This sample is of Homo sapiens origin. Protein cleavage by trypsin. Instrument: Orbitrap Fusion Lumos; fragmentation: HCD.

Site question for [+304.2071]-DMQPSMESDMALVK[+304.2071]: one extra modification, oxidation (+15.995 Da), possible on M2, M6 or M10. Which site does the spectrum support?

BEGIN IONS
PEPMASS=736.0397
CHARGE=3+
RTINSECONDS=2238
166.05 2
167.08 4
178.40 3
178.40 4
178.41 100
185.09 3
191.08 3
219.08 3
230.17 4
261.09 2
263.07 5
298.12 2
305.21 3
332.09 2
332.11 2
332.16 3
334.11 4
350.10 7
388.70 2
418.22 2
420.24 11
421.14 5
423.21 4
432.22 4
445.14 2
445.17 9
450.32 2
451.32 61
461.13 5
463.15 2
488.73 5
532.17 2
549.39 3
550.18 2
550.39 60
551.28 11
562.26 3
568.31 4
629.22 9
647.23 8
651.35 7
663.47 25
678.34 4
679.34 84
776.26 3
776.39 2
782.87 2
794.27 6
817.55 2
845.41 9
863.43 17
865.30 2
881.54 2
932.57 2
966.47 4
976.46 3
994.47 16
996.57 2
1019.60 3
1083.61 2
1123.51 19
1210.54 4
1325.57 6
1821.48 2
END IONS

The fragment evidence, b6 at 994.47, b7 at 1123.51 and b9 at 1325.57, agrees with M10 but not with M6. M10, not M2, is consistent with b3 at 679.34, b5 at 863.43 and b7 at 1123.51. M10 is the site: [+304.2071]-DMQPSMESDM[+15.9949]ALVK[+304.2071].

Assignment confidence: 0.99
Peak labels: y1 at 451.32 | y2 at 550.39 | y3 at 663.47 | y5 at 881.54 | y6 at 996.57 | y7 at 1083.61 | b1 at 420.24 | b2 at 551.28 | b3 at 679.34 | b4 at 776.39 | b5 at 863.43 | b6 at 994.47 | b7 at 1123.51 | b8 at 1210.54 | b9 at 1325.57 | y5-CH4SO at 817.55 | y6-CH4SO at 932.57 | y7-CH4SO at 1019.60 | b5-H2O at 845.41 | b6-H2O at 976.46 | a3 at 651.35 | a6 at 966.47 | internal-PS-H2O at 167.08 | internal-PS at 185.09 | internal-SM-CO at 191.08 | internal-SM at 219.08 | internal-ME at 261.09 | internal-DM[+15.9949] at 263.07 | internal-SDM[+15.9949]-H2O at 332.09 | internal-ESD at 332.11 | internal-M[+15.9949]AL at 332.16 | internal-DM[+15.9949]A at 334.11 | internal-SDM[+15.9949] at 350.10 | internal-SDM[+15.9949]A at 421.14 | internal-PSME at 445.17 | internal-MESD at 463.15 | internal-PSMESD at 647.23 | cleaved tag at 305.21